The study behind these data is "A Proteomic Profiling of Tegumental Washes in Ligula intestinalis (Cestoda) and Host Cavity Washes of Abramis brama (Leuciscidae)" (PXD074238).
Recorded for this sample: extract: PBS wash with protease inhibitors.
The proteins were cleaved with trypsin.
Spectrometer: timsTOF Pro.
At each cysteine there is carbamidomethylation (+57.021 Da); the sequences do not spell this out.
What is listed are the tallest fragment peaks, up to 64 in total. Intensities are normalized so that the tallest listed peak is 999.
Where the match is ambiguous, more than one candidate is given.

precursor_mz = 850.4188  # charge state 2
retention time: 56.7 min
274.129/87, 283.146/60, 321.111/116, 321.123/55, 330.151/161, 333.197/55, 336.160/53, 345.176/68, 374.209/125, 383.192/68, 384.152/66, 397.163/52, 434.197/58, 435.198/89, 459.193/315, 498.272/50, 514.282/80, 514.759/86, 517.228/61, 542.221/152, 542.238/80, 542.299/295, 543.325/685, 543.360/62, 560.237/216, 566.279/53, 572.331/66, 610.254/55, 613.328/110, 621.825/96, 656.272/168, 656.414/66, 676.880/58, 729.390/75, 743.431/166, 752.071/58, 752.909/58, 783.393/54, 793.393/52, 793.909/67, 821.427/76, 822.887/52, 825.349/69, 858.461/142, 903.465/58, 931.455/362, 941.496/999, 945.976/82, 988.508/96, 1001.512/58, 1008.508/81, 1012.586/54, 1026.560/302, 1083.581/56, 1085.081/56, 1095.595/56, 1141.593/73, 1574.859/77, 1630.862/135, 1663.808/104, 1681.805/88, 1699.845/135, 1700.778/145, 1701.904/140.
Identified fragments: 543.325 [y5] | 656.414 [y6] | 743.431 [y7] | 858.461 [y8] | 1026.560 [y10] | 330.151 [b3] | 459.193 [b4] | 560.237 [b5] | 542.221 [b5-H2O] | 656.272 [b6-H2O] | 825.349 [b8-NH3] | 1699.845 [precursor]
Best match: [Formyl]-MLGETNPADSLPGTIR [0.90]
Formula: C71H118N20O26S | Calculated monoisotopic mass: 1698.8247 Da | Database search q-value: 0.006 | Observed mass: 1698.823 Da | Order not shown by the fragments: M1-G3, P7-A8, P12-R16